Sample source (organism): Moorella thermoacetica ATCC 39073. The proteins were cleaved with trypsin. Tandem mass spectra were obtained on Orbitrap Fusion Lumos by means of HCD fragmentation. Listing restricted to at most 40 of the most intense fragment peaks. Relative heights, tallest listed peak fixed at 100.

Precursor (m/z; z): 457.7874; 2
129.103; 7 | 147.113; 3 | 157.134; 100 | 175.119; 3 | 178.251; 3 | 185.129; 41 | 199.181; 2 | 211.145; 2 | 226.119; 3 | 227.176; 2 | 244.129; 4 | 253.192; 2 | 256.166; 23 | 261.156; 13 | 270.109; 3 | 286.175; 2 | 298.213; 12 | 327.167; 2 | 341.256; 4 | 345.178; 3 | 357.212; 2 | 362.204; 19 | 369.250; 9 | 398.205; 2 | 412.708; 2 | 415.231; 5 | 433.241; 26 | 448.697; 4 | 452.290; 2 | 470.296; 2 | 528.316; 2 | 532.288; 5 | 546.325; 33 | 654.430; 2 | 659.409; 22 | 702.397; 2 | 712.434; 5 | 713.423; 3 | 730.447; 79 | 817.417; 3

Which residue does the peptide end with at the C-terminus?
Residue: lysine (K).

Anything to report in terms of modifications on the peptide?
The answer is no.

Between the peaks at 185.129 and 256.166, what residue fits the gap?
The spacing of 71.037 matches alanine (A), whose residue mass is 71.037.

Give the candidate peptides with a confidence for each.
1) AIALLATNK	0.99

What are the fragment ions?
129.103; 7 y(1)-H2O | 147.113; 3 y(1) | 157.134; 100 a(2) | 175.119; 3 ? | 178.251; 3 ? | 185.129; 41 b(2) | 199.181; 2 int(LL-CO) | 211.145; 2 ? | 226.119; 3 ? | 227.176; 2 int(LL) | 244.129; 4 y(2)-NH3 | 253.192; 2 ? | 256.166; 23 b(3) | 261.156; 13 y(2) | 270.109; 3 ? | 286.175; 2 int(LAT) | 298.213; 12 int(IAL) | 327.167; 2 ? | 341.256; 4 a(4) | 345.178; 3 y(3)-NH3 | 357.212; 2 y(7)-NH3²⁺ | 362.204; 19 y(3) | 369.250; 9 b(4) | 398.205; 2 ? | 412.708; 2 ? | 415.231; 5 y(4)-H2O | 433.241; 26 y(4) | 448.697; 4 ? | 452.290; 2 ? | 470.296; 2 ? | 528.316; 2 y(5)-H2O | 532.288; 5 ? | 546.325; 33 y(5) | 654.430; 2 ? | 659.409; 22 y(6) | 702.397; 2 ? | 712.434; 5 y(7)-H2O | 713.423; 3 y(7)-NH3 | 730.447; 79 y(7) | 817.417; 3 ?

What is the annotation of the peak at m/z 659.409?
m/z 659.409 is due to y(6), that is, the last 6 residues (LLATNK), charge 1+.

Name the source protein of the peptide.
Iron-containing alcohol dehydrogenase (Moth_1024, Q2RJQ1), residues 105 to 113 (shared; other genes: 1).

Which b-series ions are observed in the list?
b2, b3 and b4.

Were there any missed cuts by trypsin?
No, none.